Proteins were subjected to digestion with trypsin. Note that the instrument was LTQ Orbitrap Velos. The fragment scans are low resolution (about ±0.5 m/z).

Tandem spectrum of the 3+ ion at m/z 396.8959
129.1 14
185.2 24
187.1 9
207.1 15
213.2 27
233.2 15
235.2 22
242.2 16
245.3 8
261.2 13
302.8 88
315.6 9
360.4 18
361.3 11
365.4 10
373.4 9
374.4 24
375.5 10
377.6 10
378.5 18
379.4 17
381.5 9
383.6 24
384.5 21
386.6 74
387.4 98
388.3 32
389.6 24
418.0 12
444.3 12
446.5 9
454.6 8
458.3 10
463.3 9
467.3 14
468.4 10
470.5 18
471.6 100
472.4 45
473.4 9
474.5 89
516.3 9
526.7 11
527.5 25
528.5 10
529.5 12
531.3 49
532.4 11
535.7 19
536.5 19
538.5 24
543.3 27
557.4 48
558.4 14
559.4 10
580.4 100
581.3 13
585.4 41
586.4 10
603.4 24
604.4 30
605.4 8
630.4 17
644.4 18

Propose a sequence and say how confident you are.
LKIDDDKLTK
Posterior probability: 0.99

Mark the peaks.
b2 242.2
y5^2 302.8
y6^2 360.4
y7^2 418.0
b8^2 471.6
y8^2 474.5
y9^2 538.5
b5 585.4
b5 isotope 586.4
y5 604.4
y5 isotope 605.4

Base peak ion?
The identity of the m/z 471.6 peak is b8^2: the first 8 residues (LKIDDDKL), charge 2+.